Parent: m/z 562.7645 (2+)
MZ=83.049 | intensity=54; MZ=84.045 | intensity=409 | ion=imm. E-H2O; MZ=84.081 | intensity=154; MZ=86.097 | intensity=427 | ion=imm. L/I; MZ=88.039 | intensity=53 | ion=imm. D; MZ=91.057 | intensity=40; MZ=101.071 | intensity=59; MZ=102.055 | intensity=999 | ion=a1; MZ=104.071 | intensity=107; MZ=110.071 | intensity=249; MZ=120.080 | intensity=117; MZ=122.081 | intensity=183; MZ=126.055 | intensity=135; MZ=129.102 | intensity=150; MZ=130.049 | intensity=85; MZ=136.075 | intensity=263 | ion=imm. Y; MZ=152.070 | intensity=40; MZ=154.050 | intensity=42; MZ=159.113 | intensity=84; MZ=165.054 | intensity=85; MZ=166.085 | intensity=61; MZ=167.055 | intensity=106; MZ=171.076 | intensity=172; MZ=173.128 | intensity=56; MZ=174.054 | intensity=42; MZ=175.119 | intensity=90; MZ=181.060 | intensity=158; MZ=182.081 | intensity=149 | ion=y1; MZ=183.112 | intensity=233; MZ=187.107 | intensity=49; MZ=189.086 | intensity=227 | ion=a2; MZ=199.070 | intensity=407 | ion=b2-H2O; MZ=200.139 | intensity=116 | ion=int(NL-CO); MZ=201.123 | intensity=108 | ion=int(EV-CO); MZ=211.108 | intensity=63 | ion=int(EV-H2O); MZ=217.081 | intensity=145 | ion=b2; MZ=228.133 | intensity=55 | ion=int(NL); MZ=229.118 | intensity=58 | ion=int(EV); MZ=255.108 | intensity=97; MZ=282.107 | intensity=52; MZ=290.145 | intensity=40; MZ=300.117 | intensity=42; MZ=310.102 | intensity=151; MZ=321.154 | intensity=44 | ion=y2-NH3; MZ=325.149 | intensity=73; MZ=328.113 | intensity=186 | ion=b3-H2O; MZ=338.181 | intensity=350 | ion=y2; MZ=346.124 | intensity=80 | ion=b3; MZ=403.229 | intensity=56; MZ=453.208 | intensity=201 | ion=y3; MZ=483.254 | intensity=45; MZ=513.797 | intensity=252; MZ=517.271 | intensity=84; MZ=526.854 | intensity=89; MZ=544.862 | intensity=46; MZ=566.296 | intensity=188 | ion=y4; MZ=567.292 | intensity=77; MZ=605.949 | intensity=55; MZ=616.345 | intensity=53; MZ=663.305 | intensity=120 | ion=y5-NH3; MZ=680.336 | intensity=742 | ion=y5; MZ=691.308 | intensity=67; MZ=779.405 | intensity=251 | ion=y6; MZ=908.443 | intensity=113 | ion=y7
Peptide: ESEVNLDRY
Chance of being right: 99%
PTMs: none | Formula: C47H73N13O19 | Explained intensity: 60% | Cleavages seen: 7 of 8 | Protein: Dystrophin (DMD, P11532) | Location: 336-344

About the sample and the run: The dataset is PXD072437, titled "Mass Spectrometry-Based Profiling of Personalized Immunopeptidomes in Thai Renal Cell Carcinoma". The biological source of the sample is Homo sapiens. Conditions of this sample: material: kidney tumour tissue; clinical group: renal cell carcinoma; extract: HLA class I immunopeptides (W6/32 immunoprecipitation); fraction: 1. Take into account that no protease digestion was applied to these peptides. Instrument | Q Exactive HF.